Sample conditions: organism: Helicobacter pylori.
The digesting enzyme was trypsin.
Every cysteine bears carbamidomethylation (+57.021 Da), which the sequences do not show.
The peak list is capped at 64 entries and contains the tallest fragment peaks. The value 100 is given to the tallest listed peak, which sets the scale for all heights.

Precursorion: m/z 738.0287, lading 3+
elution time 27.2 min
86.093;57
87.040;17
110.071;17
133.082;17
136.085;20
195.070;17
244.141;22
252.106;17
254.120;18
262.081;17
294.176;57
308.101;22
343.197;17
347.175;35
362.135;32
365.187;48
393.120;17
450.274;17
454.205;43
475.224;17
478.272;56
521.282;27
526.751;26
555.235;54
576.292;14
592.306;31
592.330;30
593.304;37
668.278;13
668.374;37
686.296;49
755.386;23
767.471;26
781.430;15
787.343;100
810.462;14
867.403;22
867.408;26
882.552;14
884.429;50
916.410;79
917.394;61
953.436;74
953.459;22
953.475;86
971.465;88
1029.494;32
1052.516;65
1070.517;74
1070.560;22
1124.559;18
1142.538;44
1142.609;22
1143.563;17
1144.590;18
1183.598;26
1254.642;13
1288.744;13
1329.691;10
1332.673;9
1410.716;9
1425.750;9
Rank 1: HNLINYESVLLETMTCFK, secure, 99%
Modified residues: only the fixed ones
Molecular formula: C98H154N24O30S2
Intensity explained: 65%
Bond coverage: 15 of 17
Protein match: Delta-aminolevulinic acid dehydratase (hemB, P56074)
Residues: 284-301
Organism: Helicobacter pylori
Stretches of unproven order: H1-N2, F17-K18
Fragment annotation: 110.071 imm(H), 252.106 b(2), 262.081 internal TC, 294.176 y(2), 308.101 internal CF, 347.175 b(3)-18, 362.135 internal ETM, 365.187 b(3), 393.120 internal MTC, 450.274 a(4), 454.205 y(3), 475.224 internal LETM, 478.272 b(4), 526.751 b(9)-18(2+), 555.235 y(4), 592.306 b(10)(2+), 592.330 b(5), 668.278 y(5)-18, 686.296 y(5), 755.386 b(6), 787.343 y(6), 867.403 b(7)-17, 884.429 b(7), 916.410 y(7), 953.436 b(8)-18, 971.465 b(8), 1029.494 y(8), 1052.516 b(9)-18, 1070.517 b(9), 1124.559 y(9)-18, 1142.538 y(9), 1183.598 b(10), 1425.750 b(12)